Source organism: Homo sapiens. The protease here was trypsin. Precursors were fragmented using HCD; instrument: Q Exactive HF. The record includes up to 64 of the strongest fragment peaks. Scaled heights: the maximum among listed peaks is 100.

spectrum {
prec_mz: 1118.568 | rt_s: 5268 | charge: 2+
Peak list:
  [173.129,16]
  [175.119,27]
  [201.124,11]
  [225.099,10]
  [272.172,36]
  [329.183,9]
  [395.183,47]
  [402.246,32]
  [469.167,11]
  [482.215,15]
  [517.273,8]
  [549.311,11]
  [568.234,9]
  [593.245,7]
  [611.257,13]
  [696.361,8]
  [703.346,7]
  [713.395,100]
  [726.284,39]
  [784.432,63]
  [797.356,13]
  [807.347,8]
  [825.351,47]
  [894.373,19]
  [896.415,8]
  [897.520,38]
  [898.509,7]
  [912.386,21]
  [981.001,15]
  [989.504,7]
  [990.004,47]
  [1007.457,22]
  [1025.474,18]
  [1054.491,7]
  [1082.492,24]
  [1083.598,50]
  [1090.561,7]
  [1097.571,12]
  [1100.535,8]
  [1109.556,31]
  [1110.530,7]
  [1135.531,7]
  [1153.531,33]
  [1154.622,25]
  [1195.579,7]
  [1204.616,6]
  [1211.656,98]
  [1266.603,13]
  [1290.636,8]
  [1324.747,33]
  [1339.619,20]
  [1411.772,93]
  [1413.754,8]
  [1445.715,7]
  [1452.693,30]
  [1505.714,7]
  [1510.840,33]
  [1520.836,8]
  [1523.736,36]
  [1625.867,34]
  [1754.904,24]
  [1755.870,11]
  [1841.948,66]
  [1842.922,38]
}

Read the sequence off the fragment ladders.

With a charge of 2+, the precursor at m/z 1118.568 amounts to 2235.121 Da as a neutral molecule.

y series | from C-terminus | start H2O + H+ (19.018):
y1 175.119: +156.101 = R
y3 402.246: +227.127 = tentatively A + R, or L/I + N, or Q + V, order unknown
y4 517.273: +115.027 = D
y6 713.395: +196.122 = tentatively P + V, order unknown
y7 784.432: +71.037 = A
y8 897.520: +113.088 = L/I
y9 1083.598: +186.078 = W
y? 1211.656: +128.058 = tentatively Q, or A + G, order unknown
y? 1324.747: +113.091 = L/I
y? 1411.772: +87.025 = S
y? 1510.840: +99.068 = V
y? 1625.867: +115.027 = D
y? 1754.904: +129.037 = E
y? 1841.948: +87.044 = S
End of the y ladder to MH+: 394.18 = an unassigned stretch

Take a proton (1.007) as the start and read the b series from the N-terminus:
b? 395.183: +394.176 = an unassigned stretch
b? 482.215: +87.032 = S
b? 611.257: +129.042 = E
b? 726.284: +115.027 = D
b? 825.351: +99.067 = V
b? 912.386: +87.035 = S
b? 1025.474: +113.088 = L/I
b? 1082.492: +57.018 = G
b? 1153.531: +71.039 = A
b? 1339.619: +186.088 = W
b? 1452.693: +113.074 = L/I
b? 1523.736: +71.043 = A

That gives {394.176}SEDVSLGAWLA{196.122}D{227.127}R; these steps do not settle the rest. Read L as L or I.

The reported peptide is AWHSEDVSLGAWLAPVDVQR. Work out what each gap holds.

394.176: AWH, 394.175 by calculation
196.122: PV, 196.121 by calculation
227.127: VQ, 227.127 by calculation
Whole peptide: calculated 2235.107 Da, measured 2235.121.

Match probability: 99%
Peak identities: 175.119 = y1, 402.246 = y3, 517.273 = y4, 713.395 = y6, 784.432 = y7, 897.520 = y8, 1083.598 = y9, 1211.656 = y11, 1324.747 = y12, 1411.772 = y13, 1510.840 = y14, 1625.867 = y15, 1754.904 = y16, 1841.948 = y17, 990.004 = y18^2, 395.183 = b3, 482.215 = b4, 611.257 = b5, 726.284 = b6, 825.351 = b7, 912.386 = b8, 1025.474 = b9, 1082.492 = b10, 1153.531 = b11, 1339.619 = b12, 1452.693 = b13, 1523.736 = b14, 981.001 = y18-H2O^2, 593.245 = b5-H2O, 807.347 = b7-H2O, 894.373 = b8-H2O, 1007.457 = b9-H2O, 1505.714 = b14-H2O, 797.356 = a7, 1054.491 = a10, 1109.556 = precursor-H2O^2, 173.129 = internal SL-CO, 201.124 = internal SL, 225.099 = internal HS, 329.183 = internal SLGA, 469.167 = internal HSED